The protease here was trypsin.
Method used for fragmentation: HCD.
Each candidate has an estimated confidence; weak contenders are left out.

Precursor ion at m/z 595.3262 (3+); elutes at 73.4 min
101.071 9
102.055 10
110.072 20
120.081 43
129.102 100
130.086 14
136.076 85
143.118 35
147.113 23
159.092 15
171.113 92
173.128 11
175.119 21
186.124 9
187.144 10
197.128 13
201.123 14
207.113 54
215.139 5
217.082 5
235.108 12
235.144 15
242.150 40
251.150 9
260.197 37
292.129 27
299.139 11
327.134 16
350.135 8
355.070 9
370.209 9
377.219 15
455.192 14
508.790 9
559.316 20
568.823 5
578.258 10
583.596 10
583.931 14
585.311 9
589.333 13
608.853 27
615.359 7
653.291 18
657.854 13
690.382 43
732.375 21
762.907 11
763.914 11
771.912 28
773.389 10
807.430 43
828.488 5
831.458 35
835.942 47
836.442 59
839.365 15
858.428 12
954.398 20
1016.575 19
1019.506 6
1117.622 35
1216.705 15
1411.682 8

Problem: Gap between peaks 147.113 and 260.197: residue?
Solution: A gap of 113.084 fits leucine or isoleucine (L/I), residue mass 113.084.

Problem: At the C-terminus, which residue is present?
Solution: Lysine, i.e. K.

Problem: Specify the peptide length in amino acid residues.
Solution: Number of residues: 17.

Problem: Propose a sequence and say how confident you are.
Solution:
  LGAYYVTGKGGLTQDLK, probability 0.99

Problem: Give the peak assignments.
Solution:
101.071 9 imm(Q)
102.055 10 unknown
110.072 20 unknown
120.081 43 unknown
129.102 100 y1-H2O
130.086 14 y1-NH3
136.076 85 imm(Y)
143.118 35 a2
147.113 23 y1
159.092 15 unknown
171.113 92 b2
173.128 11 VT-CO internal
175.119 21 unknown
186.124 9 GK internal
187.144 10 LT-CO internal
197.128 13 LT-H2O internal
201.123 14 VT internal
207.113 54 AY-CO internal
215.139 5 LT internal
217.082 5 unknown
235.108 12 AY internal
235.144 15 unknown
242.150 40 b3
251.150 9 unknown
260.197 37 y2
292.129 27 GAY internal
299.139 11 YY-CO internal
327.134 16 YY internal
350.135 8 unknown
355.070 9 unknown
370.209 9 unknown
377.219 15 unknown
455.192 14 GAYY internal
508.790 9 y10++
559.316 20 y11++
568.823 5 unknown
578.258 10 unknown
583.596 10 unknown
583.931 14 unknown
585.311 9 unknown
589.333 13 unknown
608.853 27 y12++
615.359 7 unknown
653.291 18 unknown
657.854 13 unknown
690.382 43 y13++
732.375 21 unknown
762.907 11 y14-H2O++
763.914 11 unknown
771.912 28 y14++
773.389 10 unknown
807.430 43 y15++
828.488 5 unknown
831.458 35 y8
835.942 47 y16++
836.442 59 y16++ isotope
839.365 15 unknown
858.428 12 unknown
954.398 20 unknown
1016.575 19 y10
1019.506 6 unknown
1117.622 35 y11
1216.705 15 unknown
1411.682 8 unknown

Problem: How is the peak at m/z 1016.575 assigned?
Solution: For m/z 1016.575, the assignment is y10: the last 10 residues (GKGGLTQDLK), charge 1+.

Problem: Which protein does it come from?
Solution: Cytochrome c oxidase assembly factor 7 (COA7, Q96BR5), residues 74 to 90.

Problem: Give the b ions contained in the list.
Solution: b2 and b3.